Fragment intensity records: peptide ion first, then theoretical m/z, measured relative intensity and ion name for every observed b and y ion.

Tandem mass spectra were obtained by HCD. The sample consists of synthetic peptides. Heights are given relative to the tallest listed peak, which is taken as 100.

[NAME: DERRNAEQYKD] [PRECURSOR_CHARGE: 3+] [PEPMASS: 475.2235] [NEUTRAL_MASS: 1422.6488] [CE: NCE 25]
m/z  RelativeIntensity  assignment
134.045  8  y_1
262.140  6  y_2
279.143  1  b_4 2+
336.165  1  b_5 2+
425.203  4  y_3
436.204  8  b_7 2+
500.234  38  b_8 2+
553.262  1  y_4
581.765  100  b_9 2+
645.813  27  b_10 2+
654.818  2  y_10 2+

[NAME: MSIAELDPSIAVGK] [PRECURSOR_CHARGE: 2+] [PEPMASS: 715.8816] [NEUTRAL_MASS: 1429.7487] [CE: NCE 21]
m/z  RelativeIntensity  assignment
147.113  1  y_1
204.134  38  y_2
219.080  15  b_2
303.203  12  y_3
332.164  29  b_3
374.240  22  y_4
403.201  38  b_4
487.324  3  y_5
514.785  1  y_10 2+
532.244  33  b_5
550.303  5  y_11 2+
574.356  1  y_6
606.845  39  y_12 2+
645.328  25  b_6
650.361  9  y_13 2+
671.409  79  y_7
760.355  38  b_7
786.436  100  y_8
899.520  95  y_9
944.439  2  b_9
1028.562  83  y_10
1057.523  7  b_10
1099.599  88  y_11
1128.561  7  b_11
1212.683  8  y_12
1227.629  20  b_12
1299.715  5  y_13

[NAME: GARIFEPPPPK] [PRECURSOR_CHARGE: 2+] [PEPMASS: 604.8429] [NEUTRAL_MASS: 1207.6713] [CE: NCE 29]
m/z  RelativeIntensity  assignment
147.113  4  y_1
244.166  8  y_2
285.167  4  b_3
337.685  6  b_6 2+
341.218  39  y_3
386.211  100  b_7 2+
398.251  2  b_4
434.737  98  b_8 2+
438.271  20  y_4
483.264  18  b_9 2+
531.790  2  b_10 2+
535.324  46  y_5
545.319  9  b_5
664.366  2  y_6
674.362  98  b_6
771.415  32  b_7
811.435  3  y_7
868.468  21  b_8
924.519  3  y_8
965.520  3  b_9

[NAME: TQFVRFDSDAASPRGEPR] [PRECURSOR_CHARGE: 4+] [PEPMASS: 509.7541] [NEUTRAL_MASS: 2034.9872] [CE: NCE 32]
m/z  RelativeIntensity  assignment
175.119  2  y_1
230.114  17  b_2
272.172  43  y_2
377.182  1  b_3
399.714  2  y_7 2+
435.233  3  y_8 2+
470.752  21  y_9 2+
520.922  6  y_14 3+
528.265  3  y_10 2+
553.945  15  y_15 3+
571.781  10  y_11 2+
602.968  100  y_16 3+
629.295  3  y_12 2+
645.654  17  y_17 3+
702.829  3  y_13 2+